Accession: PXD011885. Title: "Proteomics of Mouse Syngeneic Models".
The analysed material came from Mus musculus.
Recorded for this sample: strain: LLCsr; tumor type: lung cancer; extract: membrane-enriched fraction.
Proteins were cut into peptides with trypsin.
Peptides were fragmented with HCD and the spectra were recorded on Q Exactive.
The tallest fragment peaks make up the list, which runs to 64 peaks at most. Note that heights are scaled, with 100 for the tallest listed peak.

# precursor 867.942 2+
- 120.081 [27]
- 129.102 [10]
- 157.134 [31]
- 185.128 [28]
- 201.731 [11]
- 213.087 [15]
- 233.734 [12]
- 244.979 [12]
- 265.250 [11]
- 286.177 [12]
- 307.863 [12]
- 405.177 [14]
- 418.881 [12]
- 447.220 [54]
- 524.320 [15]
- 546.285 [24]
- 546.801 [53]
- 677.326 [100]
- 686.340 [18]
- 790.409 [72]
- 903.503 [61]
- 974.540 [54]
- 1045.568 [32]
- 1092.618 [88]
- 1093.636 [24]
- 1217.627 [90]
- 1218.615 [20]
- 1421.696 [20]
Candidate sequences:
- IAEGFGDAALIMVDNAK [secure, 99%]
Modifications: none; Formula: C76H123N19O25S; Theoretical neutral mass: 1733.8658 Da; Intensity explained: 67%; Bond coverage: 10 of 16; Observed mass: 1733.869 Da; Order not fixed by the main ion series: I1-A2, G4-F5, G6-D7, D14-K17
Interpreted peaks:
- 120.081 [27] <immonium F>
- 129.102 [10] <y1-H2O>
- 157.134 [31] <a2>
- 185.128 [28] <b2>
- 201.731 [11] <?>
- 213.087 [15] <?>
- 233.734 [12] <?>
- 244.979 [12] <?>
- 265.250 [11] <?>
- 286.177 [12] <a3>
- 307.863 [12] <?>
- 405.177 [14] <AEGF internal>
- 418.881 [12] <?>
- 447.220 [54] <y4>
- 524.320 [15] <?>
- 546.285 [24] <y5>
- 546.801 [53] <?>
- 677.326 [100] <y6>
- 686.340 [18] <?>
- 790.409 [72] <y7>
- 903.503 [61] <y8>
- 974.540 [54] <y9>
- 1045.568 [32] <y10>
- 1092.618 [88] <?>
- 1093.636 [24] <?>
- 1217.627 [90] <y12>
- 1218.615 [20] <?>
- 1421.696 [20] <y14>